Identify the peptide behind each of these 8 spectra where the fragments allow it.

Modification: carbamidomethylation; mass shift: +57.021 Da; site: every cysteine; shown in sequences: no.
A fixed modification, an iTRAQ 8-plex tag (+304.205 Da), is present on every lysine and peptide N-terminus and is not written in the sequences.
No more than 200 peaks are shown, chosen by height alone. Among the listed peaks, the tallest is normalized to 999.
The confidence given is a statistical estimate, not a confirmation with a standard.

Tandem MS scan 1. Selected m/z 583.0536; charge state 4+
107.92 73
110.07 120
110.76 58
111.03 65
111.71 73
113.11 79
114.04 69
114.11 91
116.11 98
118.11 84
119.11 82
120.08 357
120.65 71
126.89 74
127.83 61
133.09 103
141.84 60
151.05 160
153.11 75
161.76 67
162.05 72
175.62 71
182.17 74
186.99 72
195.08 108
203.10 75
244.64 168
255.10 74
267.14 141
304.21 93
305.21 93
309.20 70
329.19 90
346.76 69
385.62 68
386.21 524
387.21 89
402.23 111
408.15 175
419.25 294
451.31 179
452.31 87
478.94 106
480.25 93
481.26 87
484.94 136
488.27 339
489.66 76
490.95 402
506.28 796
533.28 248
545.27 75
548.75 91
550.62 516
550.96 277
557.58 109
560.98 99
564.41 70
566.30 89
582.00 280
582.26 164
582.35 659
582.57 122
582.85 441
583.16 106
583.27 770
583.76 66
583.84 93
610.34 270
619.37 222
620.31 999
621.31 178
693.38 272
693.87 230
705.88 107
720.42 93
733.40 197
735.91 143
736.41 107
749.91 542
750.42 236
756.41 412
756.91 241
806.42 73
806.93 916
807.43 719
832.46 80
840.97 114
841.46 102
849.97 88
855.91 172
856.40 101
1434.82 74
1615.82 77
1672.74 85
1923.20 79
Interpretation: NSLTTQRNPS[Phospho]IISFGGPR
P(correct): 95%
Could also be: nothing close
Error: -1.8 ppm
Bonds covered: 10 of 17
Stretches of unproven order: T5-N8, P9-I11, G16-R18
Fragment matches: y6 620.31 | y15-98^2 806.93 | b2 506.28 | y15-98^2 13C 807.43 | b11-98^2 749.91 | y4 386.21 | y14-98^2 756.41 | b2-18 488.27 | b1 419.25 | b10-98^2 693.38 | b8^2 610.34 | y5 533.28 | y14-98^2 13C 756.91 | b11-98^2 13C 750.42 | b10-98^2 13C 693.87 | b3 619.37 | y7 733.40 | y15^2 855.91 | y5^2 267.14 | y13-98^2 705.88 | y15^2 13C 856.40 | tag reporter 116.11 | tag ion 305.21 | b4 720.42 | tag reporter 114.11 | y3 329.19 | b13-98^2 849.97 | tag reporter 118.11 | tag reporter 119.11 | tag reporter 113.11

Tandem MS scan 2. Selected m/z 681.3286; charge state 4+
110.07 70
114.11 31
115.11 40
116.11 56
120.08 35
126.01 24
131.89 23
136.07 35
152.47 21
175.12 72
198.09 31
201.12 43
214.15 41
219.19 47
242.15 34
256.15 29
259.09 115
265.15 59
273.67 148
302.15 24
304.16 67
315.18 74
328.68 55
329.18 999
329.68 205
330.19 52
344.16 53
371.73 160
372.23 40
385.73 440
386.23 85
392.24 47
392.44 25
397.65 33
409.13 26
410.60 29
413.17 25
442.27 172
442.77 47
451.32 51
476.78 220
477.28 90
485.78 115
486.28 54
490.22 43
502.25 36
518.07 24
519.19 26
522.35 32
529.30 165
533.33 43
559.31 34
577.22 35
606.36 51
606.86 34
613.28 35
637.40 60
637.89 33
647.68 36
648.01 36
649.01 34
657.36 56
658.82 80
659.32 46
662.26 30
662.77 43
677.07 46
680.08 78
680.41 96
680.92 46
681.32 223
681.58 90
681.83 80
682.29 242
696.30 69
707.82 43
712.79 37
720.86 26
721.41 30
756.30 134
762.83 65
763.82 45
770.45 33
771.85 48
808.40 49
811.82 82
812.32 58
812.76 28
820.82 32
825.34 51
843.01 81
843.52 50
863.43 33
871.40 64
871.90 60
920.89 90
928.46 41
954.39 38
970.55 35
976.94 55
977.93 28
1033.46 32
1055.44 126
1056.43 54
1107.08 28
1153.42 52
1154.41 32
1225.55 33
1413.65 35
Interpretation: SHQILSLQSTGITEEHS[Phospho]GEER
P(correct): 99%
Could also be: nothing close
Error: -2.2 ppm
Bonds covered: 14 of 20
Stretches of unproven order: L7-Q8, G11-I12, T13-E15, H16-S17, G18-E19
Fragment matches: b3^2 329.18 | b4^2 385.73 | b6-18^2 476.78 | b3^2 13C 329.68 | b5^2 442.27 | b2 529.30 | y13^2 756.30 | y9-98 1055.44 | b6^2 485.78 | internal EE 259.09 | b6-18^2 13C 477.28 | b4^2 13C 386.23 | y14-17^2 811.82 | y1 175.12 | Imm-H 110.07 | y6-98 696.30 | y2 304.16 | y16-98^2 871.40 | y16-98^2 13C 871.90 | b2^2 265.15 | y14-17^2 13C 812.32 | tag reporter 116.11 | b3 657.36 | y17^2 976.94 | b6^2 13C 486.28 | b3^2 13C2 330.19 | y9 1153.42 | y7-98 825.34 | b8^2 606.36 | b5^2 13C 442.77 | b1 392.24 | precursor-17^4 677.07 | internal LS 201.12 | y11^2 13C 662.77 | y4 490.22 | b7-18^2 533.33 | internal QI-28 214.15 | tag reporter 115.11 | y8-98 954.39 | y12^2 712.79 | y9^2 577.22 | y13-98 1413.65 | y11-98^2 613.28 | b6 970.55 | internal QI 242.15 | b8^2 13C 606.86 | y6^2 397.65 | b4 770.45 | y11-98 1225.55 | y18^2 1033.46 | tag reporter 114.11 | y11^2 662.26 | b2-18^2 256.15 | y7-98^2 413.17

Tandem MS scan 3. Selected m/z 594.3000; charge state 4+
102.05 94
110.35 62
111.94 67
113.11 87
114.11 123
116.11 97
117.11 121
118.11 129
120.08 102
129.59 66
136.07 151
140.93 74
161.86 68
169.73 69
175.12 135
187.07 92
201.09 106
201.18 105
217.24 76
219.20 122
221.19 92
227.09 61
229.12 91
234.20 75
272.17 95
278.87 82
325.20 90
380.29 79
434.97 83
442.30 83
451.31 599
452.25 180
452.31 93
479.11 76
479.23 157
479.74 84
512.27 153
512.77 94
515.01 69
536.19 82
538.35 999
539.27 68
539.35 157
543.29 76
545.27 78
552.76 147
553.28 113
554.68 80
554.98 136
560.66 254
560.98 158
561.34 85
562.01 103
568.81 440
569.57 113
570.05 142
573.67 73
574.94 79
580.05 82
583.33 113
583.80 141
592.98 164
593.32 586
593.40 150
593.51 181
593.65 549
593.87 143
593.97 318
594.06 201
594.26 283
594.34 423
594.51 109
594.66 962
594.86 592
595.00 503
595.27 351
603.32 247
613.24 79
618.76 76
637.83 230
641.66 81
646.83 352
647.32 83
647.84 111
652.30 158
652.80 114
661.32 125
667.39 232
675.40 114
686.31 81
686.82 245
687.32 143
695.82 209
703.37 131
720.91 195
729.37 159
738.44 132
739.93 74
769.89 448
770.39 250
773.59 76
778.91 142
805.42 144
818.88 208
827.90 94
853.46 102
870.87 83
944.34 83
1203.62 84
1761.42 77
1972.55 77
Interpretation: RVVS[Phospho]AGS[Phospho]LSSLDAESK
P(correct): 98%
Could also be: nothing close
Error: -4.0 ppm
Bonds covered: 6 of 15
Stretches of unproven order: R1-S9, S10-L11
Fragment matches: y2 538.35 | y1 451.31 | b12-98^2 769.89 | b8-98^2 568.81 | b12-98^2 13C 770.39 | y3 667.39 | b10-18^2 695.82 | b12^2 818.88 | b9-18^2 652.30 | y2 13C 539.35 | b7-98^2 512.27 | b13-98^2 805.42 | y4 738.44 | tag reporter 118.11 | b9^2 661.32 | tag reporter 114.11 | tag reporter 117.11 | b9-18^2 13C 652.80 | y5 853.46 | tag reporter 116.11 | b7-98^2 13C 512.77 | Imm-E 102.05 | y1 13C 452.31 | y3-18^2 325.20 | tag reporter 113.11

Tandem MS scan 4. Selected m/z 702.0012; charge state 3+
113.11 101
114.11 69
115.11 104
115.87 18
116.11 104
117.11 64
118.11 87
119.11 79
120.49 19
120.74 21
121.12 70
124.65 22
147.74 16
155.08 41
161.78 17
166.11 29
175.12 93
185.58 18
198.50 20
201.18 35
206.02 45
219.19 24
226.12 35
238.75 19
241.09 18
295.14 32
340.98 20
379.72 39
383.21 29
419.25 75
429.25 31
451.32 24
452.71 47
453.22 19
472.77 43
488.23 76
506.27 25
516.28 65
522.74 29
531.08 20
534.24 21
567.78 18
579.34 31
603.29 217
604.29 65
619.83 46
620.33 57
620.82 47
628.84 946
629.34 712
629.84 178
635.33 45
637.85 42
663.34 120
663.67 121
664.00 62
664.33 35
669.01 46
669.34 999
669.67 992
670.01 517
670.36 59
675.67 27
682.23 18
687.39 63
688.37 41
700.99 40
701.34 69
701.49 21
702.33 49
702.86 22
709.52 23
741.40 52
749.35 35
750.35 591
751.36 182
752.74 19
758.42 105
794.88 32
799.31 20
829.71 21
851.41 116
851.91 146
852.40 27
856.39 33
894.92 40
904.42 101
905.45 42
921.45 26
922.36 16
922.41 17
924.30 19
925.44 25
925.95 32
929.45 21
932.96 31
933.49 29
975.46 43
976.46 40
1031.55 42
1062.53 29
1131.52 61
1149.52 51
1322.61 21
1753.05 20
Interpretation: NSEDPGASSVASTVS[Phospho]RR
P(correct): 50%
Could also be: NSEDPGASSVAS[Phospho]TVSRR, 25%; NSEDPGASSVAST[Phospho]VSRR, 20%
Positional isomers that this scan does not fully resolve.
Fragment matches, taking the likeliest candidate: precursor-98^3 669.34 | precursor-98^3 13C 669.67 | y13-98^2 628.84 | y13-98^2 13C 629.34 | b4 750.35 | precursor-98^3 13C2 670.01 | b4 13C 751.36 | y13-98^2 13C2 629.84 | y7-98 758.42 | tag reporter 116.11 | tag reporter 115.11 | b6 904.42 | tag reporter 113.11 | y1 175.12 | tag reporter 118.11 | tag reporter 119.11 | b1 419.25 | tag reporter 121.12 | tag reporter 114.11 | y10-98^2 516.28 | tag reporter 117.11 | y6-98 687.39 | b9-18 1131.52 | b9 1149.52 | b3 635.33 | b7 975.46 | y9-98^2 472.77 | y10-98 1031.55 | internal PG 155.08 | y7-98^2 379.72 | internal PGA 226.12 | y7 856.39 | y8-98^2 429.25 | y2^2 166.11

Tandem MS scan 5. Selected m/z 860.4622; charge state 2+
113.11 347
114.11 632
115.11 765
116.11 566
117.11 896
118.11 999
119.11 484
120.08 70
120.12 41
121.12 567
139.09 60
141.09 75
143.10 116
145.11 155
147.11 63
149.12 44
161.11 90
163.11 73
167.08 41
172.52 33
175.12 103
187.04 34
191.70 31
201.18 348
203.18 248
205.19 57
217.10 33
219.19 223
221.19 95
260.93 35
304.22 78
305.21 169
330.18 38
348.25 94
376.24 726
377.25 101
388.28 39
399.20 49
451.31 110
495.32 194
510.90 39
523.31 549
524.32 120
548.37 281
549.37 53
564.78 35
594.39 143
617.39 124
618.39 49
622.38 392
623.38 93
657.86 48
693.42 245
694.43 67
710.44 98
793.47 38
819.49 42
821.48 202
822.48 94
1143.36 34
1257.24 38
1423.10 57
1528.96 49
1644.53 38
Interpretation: AFVAQPSS[Phospho]PK
P(correct): 90%
Could also be: AFVAQPS[Phospho]SPK, 5%
Positional isomers that this scan does not fully resolve.
Error: -6.9 ppm
Bonds covered: 7 of 9
Stretches of unproven order: P6-S8
Fragment matches, taking the likeliest candidate: tag reporter 118.11 | tag reporter 117.11 | tag reporter 115.11 | b1 376.24 | tag reporter 114.11 | tag reporter 121.12 | tag reporter 116.11 | b2 523.31 | tag reporter 119.11 | b3 622.38 | tag reporter 113.11 | y2 548.37 | b4 693.42 | b5 821.48 | a2 495.32 | tag ion 305.21 | a3 594.39 | y3-98 617.39 | b2 13C 524.32 | y1 451.31 | b1 13C 377.25 | b5 13C 822.48 | a1 348.25 | b3 13C 623.38 | y2 13C 549.37 | y3-98 13C 618.39 | tag reporter 120.12

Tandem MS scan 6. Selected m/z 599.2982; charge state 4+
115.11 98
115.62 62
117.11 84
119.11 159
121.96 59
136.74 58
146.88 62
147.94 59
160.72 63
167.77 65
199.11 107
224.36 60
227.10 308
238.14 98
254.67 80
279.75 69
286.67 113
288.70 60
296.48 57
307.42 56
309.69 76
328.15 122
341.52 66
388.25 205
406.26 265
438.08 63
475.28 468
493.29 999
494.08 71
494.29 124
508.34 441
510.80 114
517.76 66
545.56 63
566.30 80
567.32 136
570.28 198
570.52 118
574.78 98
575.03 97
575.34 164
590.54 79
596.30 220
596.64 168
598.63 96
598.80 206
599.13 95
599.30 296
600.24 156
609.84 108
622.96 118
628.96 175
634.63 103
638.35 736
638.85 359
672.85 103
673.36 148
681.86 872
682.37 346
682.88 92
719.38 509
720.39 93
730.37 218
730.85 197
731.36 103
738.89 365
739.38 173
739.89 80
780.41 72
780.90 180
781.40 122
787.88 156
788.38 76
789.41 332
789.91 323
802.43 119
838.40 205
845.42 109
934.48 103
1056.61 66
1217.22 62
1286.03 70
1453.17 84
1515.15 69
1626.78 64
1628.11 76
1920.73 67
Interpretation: TSPETNSGS[Phospho]ERDLQGK
P(correct): 99%
Could also be: nothing close
Error: -2.0 ppm
Bonds covered: 8 of 15
Stretches of unproven order: P3-E4, S7-S9, R11-Q14, G15-K16
Fragment matches: b2 493.29 | y10-98^2 681.86 | y9-98^2 638.35 | b4 719.38 | b2-18 475.28 | y2 508.34 | y11-98^2 738.89 | y9-98^2 13C 638.85 | y10-98^2 13C 682.37 | y12-98^2 789.41 | y12-98^2 13C 789.91 | internal PE 227.10 | precursor^4 599.30 | b1 406.26 | y12^2 838.40 | y10^2 730.85 | y7^2 575.34 | tag reporter 119.11 | y11^2 787.88 | b2 13C 494.29 | internal PET 328.15 | b5-18 802.43 | y6^2 510.80 | y8-98^2 609.84 | internal PE-28 199.11 | y14^3 634.63 | b6 934.48 | tag reporter 115.11 | tag reporter 117.11 | y2^2 254.67 | y11^2 13C 788.38

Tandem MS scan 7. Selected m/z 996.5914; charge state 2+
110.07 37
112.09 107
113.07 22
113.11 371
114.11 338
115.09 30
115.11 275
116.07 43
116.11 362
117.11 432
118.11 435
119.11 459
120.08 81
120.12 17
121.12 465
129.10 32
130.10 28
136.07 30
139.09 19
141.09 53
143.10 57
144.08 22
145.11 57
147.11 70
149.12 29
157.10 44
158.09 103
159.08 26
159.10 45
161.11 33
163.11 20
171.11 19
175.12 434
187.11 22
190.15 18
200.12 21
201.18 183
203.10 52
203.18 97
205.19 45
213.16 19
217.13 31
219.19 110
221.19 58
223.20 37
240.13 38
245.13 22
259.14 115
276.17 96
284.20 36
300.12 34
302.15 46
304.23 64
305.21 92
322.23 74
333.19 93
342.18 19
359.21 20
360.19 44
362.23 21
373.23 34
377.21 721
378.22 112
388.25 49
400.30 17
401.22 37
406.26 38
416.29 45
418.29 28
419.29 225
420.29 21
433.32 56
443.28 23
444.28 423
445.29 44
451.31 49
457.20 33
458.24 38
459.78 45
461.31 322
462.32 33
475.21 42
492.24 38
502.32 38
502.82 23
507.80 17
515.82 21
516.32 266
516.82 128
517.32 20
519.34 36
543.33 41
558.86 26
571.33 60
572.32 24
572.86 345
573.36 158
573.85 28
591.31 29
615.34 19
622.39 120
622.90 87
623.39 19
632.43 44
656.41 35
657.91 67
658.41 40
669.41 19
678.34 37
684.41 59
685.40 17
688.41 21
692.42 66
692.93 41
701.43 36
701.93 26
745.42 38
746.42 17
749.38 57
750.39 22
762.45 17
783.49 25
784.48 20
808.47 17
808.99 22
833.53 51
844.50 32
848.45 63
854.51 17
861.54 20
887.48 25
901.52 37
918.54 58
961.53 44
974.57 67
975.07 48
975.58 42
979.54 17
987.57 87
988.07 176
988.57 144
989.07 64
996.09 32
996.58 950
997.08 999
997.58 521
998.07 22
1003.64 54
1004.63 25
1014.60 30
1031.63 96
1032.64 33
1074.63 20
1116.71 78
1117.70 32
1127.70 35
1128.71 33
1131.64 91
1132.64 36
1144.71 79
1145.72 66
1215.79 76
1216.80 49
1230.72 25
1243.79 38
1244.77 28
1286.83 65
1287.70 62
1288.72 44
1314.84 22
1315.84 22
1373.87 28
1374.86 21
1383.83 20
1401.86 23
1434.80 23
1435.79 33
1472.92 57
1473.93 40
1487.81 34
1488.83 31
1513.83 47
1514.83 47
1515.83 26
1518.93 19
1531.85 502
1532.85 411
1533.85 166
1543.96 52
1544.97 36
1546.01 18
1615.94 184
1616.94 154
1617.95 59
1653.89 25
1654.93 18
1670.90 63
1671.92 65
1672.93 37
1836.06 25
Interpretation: RPFGVGLLVASVDTTR
P(correct): 90%
Could also be: nothing close
Error: +10.6 ppm
Bonds covered: 14 of 15
Stretches of unproven order: F3-G4
Fragment matches: precursor^2 13C 997.08 | precursor^2 996.58 | y3 377.21 | precursor^2 13C2 997.58 | y15 1531.85 | tag reporter 121.12 | tag reporter 119.11 | tag reporter 118.11 | y1 175.12 | tag reporter 117.11 | y15 13C 1532.85 | tag reporter 113.11 | tag reporter 116.11 | b8^2 572.86 | tag reporter 114.11 | b1 461.31 | tag reporter 115.11 | b13 1615.94 | precursor-17^2 988.07 | y15 13C2 1533.85 | b8^2 13C 573.36 | b13 13C 1616.94 | precursor-17^2 13C 988.57 | b9^2 622.39 | y2-17 259.14 | y3 13C 378.22 | Imm-R-17 112.09 | y1-17 158.09 | b7 1031.63 | y2 276.17 | tag ion 305.21 | y11 1131.64 | b9^2 13C 622.90 | precursor-18^2 987.57 | b8 1144.71 | a8 1116.71 | a9 1215.79 | b10^2 657.91 | b11-18^2 692.42 | b8 13C 1145.72 | precursor-17^2 13C2 989.07 | y8 848.45 | b13 13C2 1617.95 | b6 918.54 | y7 749.38 | a1 433.32 | a7 1003.64 | internal TT 203.10 | a9 13C 1216.80 | y15-18 1513.83 | y15-18 13C 1514.83 | internal PFG 302.15 | y3-17 360.19 | y9 961.53 | internal GV 157.10 | y4-17 475.21 | b11-18^2 13C 692.93 | b10^2 13C 658.41 | b9 1243.79 | internal PFGVG 458.24 | y4 492.24 | y6 678.34 | internal PFGV 401.22 | b6-17 901.52 | b11^2 701.43 | y11 13C 1132.64 | internal GLL 284.20 | b8-17 1127.70 | b7 13C 1032.64 | b1 13C 462.32 | y14 13C 1435.79 | internal GV-28 129.10 | b5-17 844.50 | internal PF-28 217.13 | b7-17 1014.60 | y5 591.31 | y15-18 13C2 1515.83 | internal AS 159.08 | b11^2 13C 701.93 | y14 1434.80 | b11 1401.86 | internal PF 245.13 | internal SV 187.11 | y7 13C 750.39 | b3-17 688.41 | b11-18 1383.83 | y3-18 359.21 | internal GL 171.11 | b9^2 13C2 623.39 | internal LV 213.16 | b13^2 808.47 | tag reporter 120.12 | b4 762.45

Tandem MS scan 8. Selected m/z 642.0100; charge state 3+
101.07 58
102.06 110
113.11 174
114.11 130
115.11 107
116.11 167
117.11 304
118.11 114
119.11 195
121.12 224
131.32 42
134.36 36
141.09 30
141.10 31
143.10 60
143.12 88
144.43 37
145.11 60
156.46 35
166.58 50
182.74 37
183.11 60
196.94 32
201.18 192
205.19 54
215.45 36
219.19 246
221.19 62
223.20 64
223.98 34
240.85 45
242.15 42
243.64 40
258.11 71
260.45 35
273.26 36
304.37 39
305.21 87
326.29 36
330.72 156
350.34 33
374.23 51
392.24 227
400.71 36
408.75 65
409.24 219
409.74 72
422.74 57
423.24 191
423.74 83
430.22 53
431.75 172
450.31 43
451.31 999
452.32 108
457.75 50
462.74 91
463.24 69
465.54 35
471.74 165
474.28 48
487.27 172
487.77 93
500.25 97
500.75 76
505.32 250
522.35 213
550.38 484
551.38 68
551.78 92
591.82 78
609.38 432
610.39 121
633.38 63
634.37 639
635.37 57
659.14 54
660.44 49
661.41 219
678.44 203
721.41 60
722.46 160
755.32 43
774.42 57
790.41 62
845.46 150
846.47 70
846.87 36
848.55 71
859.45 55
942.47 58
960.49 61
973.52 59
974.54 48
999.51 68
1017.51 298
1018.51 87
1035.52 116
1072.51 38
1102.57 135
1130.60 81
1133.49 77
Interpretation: SIESS[Phospho]STGLQVK
P(correct): 50%
Could also be: SIES[Phospho]SSTGLQVK, 25%; SIESSS[Phospho]TGLQVK, 15%; SIESSST[Phospho]GLQVK, 5%
Positional isomers that this scan does not fully resolve.
Fragment matches, taking the likeliest candidate: y1 451.31 | b3 634.37 | y2 550.38 | tag reporter 117.11 | b2 505.32 | b1 392.24 | tag reporter 121.12 | y3-17 661.41 | y3 678.44 | tag reporter 119.11 | tag reporter 113.11 | tag reporter 116.11 | tag reporter 114.11 | b8-98 1035.52 | tag reporter 118.11 | Imm-E 102.06 | y1 13C 452.32 | tag reporter 115.11 | tag ion 305.21 | b8 1133.49 | y5 848.55 | b5-98 790.41 | Imm-Q 101.07 | b3 13C 635.37

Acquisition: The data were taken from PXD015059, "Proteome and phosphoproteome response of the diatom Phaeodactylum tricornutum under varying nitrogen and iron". Derived from Phaeodactylum tricornutum. The proteins were cleaved with trypsin. Acquired on LTQ Orbitrap Velos.